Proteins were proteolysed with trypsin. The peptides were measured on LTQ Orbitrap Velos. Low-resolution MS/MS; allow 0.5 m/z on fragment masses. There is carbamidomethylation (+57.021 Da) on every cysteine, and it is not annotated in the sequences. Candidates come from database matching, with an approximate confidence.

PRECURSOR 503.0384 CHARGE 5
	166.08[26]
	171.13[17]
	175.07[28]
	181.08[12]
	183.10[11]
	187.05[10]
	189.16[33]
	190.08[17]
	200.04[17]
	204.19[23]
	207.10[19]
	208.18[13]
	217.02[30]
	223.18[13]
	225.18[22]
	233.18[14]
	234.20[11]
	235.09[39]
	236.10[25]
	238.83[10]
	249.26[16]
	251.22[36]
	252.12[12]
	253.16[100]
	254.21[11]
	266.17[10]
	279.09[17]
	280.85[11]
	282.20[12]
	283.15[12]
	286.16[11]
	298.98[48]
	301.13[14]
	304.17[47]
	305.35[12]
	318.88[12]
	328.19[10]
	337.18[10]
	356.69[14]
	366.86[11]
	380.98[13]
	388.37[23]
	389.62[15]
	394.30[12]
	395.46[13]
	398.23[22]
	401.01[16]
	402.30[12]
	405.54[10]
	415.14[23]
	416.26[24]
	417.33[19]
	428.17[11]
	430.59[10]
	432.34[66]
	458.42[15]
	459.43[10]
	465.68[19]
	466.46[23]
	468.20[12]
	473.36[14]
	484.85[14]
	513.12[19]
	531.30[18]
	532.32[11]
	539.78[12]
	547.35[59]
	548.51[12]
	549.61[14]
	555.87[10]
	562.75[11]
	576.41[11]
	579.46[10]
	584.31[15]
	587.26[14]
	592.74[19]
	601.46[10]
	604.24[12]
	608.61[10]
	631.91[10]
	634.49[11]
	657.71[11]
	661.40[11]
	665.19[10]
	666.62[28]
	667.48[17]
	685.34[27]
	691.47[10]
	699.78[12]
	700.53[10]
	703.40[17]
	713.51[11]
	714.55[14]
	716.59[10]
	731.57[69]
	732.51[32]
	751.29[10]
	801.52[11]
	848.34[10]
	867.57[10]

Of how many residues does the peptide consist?
It contains 21 residues.

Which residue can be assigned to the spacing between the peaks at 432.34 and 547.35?
The gap comes to 115.01. The residue that fits is aspartate (D), residue mass 115.03.

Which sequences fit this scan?
#1 DHYDATYHKAEIHAQPSDKER	very strong, 99%

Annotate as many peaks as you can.
| m/z | ion |
|---|---|
| 253.16 | b2 |
| 731.57 | y6 |
| 432.34 | y3 |
| 547.35 | y4 |
| 304.17 | y2 |
| 732.51 | y6 M+1 |
| 685.34 | b6-H2O |
| 416.26 | b3 |
| 398.23 | b3-H2O |
| 225.18 | a2 |
| 531.30 | b4 |
| 703.40 | b6 |
| 584.31 | b5-H2O |
| 548.51 | y4 M+1 |
| 286.16 | y2-H2O |
| 848.34 | b7-H2O |

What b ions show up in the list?
b2, b3, b4 and b6.

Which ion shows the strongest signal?
The ion at m/z 253.16 is b2, corresponding to the first 2 residues (DH), charge 1+.

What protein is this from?
Integrin subunit alpha 6 (ITGA6, A0AC11AQH0), residues 1048 to 1068.